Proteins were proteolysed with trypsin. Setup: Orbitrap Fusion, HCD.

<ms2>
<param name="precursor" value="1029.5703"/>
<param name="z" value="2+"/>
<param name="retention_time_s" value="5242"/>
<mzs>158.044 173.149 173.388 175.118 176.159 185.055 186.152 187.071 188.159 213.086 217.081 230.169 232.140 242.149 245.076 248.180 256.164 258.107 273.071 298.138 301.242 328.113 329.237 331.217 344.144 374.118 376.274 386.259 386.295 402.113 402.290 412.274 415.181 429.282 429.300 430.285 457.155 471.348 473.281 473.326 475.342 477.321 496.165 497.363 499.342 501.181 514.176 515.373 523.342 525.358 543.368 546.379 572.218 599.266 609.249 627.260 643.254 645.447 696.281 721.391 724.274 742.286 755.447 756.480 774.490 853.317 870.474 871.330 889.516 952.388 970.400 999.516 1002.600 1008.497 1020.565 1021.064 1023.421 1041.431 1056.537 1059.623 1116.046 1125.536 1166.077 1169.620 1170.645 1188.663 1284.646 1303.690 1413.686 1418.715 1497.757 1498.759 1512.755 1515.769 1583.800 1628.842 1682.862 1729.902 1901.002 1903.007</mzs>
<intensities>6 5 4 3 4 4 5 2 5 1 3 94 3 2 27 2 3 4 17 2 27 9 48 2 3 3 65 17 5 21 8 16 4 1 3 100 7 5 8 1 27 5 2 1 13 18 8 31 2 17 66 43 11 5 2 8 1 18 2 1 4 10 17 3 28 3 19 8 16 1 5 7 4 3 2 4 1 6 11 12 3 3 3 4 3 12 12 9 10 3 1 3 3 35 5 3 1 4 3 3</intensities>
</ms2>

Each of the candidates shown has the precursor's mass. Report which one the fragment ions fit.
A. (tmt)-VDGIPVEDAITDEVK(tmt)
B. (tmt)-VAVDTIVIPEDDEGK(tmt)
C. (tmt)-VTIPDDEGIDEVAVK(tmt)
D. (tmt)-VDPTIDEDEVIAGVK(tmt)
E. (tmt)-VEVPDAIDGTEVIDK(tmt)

(tmt)-VTIPDDEGIDEVAVK(tmt), option C.

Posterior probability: 0.99
Annotated peaks: 187.071 is int EG; 213.086 is int PD; 217.081 is int DE-CO; 230.169 is cleaved tag; 245.076 is int DE; 301.242 is a1; 328.113 is int PDD; 329.237 is b1; 344.144 is int DEV; 376.274 is y1; 402.290 is a2; 412.274 is b2-H2O; 415.181 is int DEGI; 430.285 is b2; 457.155 is int PDDE; 475.342 is y2; 514.176 is int PDDEG; 515.373 is a3; 525.358 is b3-H2O; 543.368 is b3; 546.379 is y3; 627.260 is int PDDEGI; 645.447 is y4; 755.447 is b5; 756.480 is y5-H2O; 774.490 is y5; 870.474 is b6; 889.516 is y6; 999.516 is b7; 1002.600 is y7; 1020.565 is precursor-H2O^2+; 1021.064 is precursor-NH3^2+; 1056.537 is b8; 1059.623 is y8; 1169.620 is b9; 1170.645 is y9-H2O; 1188.663 is y9; 1284.646 is b10; 1303.690 is y10; 1413.686 is b11; 1418.715 is y11; 1497.757 is y12-H2O; 1512.755 is b12; 1515.769 is y12; 1583.800 is b13; 1628.842 is y13; 1682.862 is b14; 1729.902 is y14